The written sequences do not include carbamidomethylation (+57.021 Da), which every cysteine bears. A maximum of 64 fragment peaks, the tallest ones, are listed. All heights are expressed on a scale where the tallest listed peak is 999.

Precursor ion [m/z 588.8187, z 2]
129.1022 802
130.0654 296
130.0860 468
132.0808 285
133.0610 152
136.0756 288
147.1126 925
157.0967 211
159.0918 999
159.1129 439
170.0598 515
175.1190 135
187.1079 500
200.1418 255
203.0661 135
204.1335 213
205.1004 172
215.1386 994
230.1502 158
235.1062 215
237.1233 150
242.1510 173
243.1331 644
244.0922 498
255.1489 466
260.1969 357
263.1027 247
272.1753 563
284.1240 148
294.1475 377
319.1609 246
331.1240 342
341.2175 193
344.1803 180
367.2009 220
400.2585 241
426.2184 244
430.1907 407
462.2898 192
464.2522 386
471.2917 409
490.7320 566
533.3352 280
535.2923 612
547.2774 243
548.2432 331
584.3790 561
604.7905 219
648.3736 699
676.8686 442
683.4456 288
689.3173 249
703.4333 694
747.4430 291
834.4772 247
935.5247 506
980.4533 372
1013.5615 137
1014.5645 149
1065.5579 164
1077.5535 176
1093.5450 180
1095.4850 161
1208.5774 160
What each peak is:
147.11 y1 +K
294.15 y2 +M[+15.9949]
464.25 y4 +GL
535.29 y5 +A
648.37 y6 +I
747.44 y7 +V
1077.55 y10 +SDQ
187.11 b2 +VS
430.19 b4 +DQ
129.10 y1-H2O
130.09 y1-NH3
230.15 y2-CH4SO
471.29 y5-CH4SO
584.38 y6-CH4SO
683.45 y7-CH4SO
1013.56 y10-CH4SO
284.12 b3-H2O
159.11 a2
242.15 int. IAG
331.12 int. SDQ
341.22 int. QVI
1014.56 y10-CH4SO isotope
First choice: VSDQVIAGLM[+15.9949]K
ID confidence: almost certain, 99%
Modifications: oxidation on M10 | Elemental formula: C50H89N13O17S | Monoisotopic mass: 1175.6220 Da | Error: +0.7 ppm | Intensity explained: 38% | Backbone bonds with an ion: 8 of 10 | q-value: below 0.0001 | Protein match: Glutamate and aspartate transporter subunit periplasmic-binding component of ABC superfamily (gltI, Q1LRE1) | Stretches of unproven order: D3-Q4, G8-L9

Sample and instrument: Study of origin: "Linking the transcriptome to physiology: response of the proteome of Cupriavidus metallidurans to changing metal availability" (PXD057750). The sample derives from Cupriavidus metallidurans CH34. Conditions of this sample: medium: Tris-buffered mineral salt medium with sodium gluconate. The proteins were cleaved with trypsin. Fragmentation by HCD; spectra measured on Orbitrap Exploris 480.